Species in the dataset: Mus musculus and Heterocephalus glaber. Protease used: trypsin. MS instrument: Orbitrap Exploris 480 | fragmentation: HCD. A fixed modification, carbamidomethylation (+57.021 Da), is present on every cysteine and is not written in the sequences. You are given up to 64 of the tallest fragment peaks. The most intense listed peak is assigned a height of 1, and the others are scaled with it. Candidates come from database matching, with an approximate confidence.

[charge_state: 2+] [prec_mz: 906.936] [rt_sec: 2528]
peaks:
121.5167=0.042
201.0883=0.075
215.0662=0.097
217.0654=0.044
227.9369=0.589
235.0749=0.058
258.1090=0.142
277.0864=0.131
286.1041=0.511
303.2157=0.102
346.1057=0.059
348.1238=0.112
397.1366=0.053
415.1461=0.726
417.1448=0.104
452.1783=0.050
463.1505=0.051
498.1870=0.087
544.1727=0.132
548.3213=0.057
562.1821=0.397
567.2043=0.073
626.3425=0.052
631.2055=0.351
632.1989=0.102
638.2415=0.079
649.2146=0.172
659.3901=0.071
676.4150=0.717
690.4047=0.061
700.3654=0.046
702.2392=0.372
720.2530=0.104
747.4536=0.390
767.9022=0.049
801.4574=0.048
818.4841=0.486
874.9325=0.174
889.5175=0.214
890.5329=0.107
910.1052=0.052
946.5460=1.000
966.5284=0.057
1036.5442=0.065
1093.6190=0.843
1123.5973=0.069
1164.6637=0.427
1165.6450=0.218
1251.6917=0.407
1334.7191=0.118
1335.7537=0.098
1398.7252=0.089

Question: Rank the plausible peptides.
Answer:
* (ac)-GDAEM(ox)SAFGAAAPYLRK [99%]

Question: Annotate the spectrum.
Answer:
mz,ion
946.5460,y9
1093.6190,y10
415.1461,b4
676.4150,y5
286.1041,b3
818.4841,y7
1164.6637,y11
1251.6917,y12
562.1821,b5
747.4536,y6
702.2392,b7-H2O
631.2055,b6-H2O
889.5175,y8
874.9325,prec-CH4SO²⁺
649.2146,b6
258.1090,a3
544.1727,b5-H2O
277.0864,internal EM(ox)
1334.7191,y13-CH4SO
348.1238,internal AEM(ox)
720.2530,b7
303.2157,y2
215.0662,b2
1398.7252,y13
498.1870,b5-CH4SO
201.0883,internal AE
659.3901,y5-NH3
235.0749,internal M(ox)S
397.1366,b4-H2O
626.3425,y12²⁺
463.1505,internal DAEM(ox)
801.4574,y7-NH3
217.0654,internal M(ox)S-H2O

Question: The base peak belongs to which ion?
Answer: The signal at m/z 946.5460 corresponds to y9, namely the last 9 residues (GAAAPYLRK), charge 1+.

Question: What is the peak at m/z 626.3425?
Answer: The peak at m/z 626.3425 is y12²⁺: the last 12 residues (SAFGAAAPYLRK), charge 2+.

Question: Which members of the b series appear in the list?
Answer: b2, b3, b4, b5, b6 and b7.

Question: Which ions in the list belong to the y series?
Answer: y2, y5, y6, y7, y8, y9, y10, y11, y12 and y13.